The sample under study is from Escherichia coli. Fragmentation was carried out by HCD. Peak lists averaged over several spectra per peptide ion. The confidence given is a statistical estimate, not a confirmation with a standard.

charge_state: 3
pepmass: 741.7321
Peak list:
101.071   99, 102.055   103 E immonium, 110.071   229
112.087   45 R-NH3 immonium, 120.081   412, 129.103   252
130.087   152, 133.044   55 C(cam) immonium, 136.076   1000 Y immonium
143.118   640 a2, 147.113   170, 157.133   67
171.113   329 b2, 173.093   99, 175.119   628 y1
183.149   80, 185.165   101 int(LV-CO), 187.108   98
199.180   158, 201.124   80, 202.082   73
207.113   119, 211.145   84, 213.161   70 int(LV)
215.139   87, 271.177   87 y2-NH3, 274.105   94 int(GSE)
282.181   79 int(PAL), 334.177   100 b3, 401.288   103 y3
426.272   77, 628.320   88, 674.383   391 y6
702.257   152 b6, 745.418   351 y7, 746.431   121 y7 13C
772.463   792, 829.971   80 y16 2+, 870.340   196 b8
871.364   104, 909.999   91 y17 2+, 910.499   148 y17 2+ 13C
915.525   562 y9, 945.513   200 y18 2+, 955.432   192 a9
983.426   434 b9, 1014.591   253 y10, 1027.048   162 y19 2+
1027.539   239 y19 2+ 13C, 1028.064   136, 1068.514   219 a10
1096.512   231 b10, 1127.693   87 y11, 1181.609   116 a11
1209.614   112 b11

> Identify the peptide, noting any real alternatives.
AVYAC(cam)DPALILVGLAGSELIR and a sodium ion in place of a proton (+21.982 Da), position not fixed by the fragments
Conf.: very high, 99%

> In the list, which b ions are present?
b2, b3, b6, b8, b9, b10 and b11.

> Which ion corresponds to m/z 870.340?
The identity of the m/z 870.340 peak is b8: the first 8 residues (AVYACDPA), charge 1+.

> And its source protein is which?
5-oxoprolinase subunit A (pxpA, P75746), residues 126 to 146.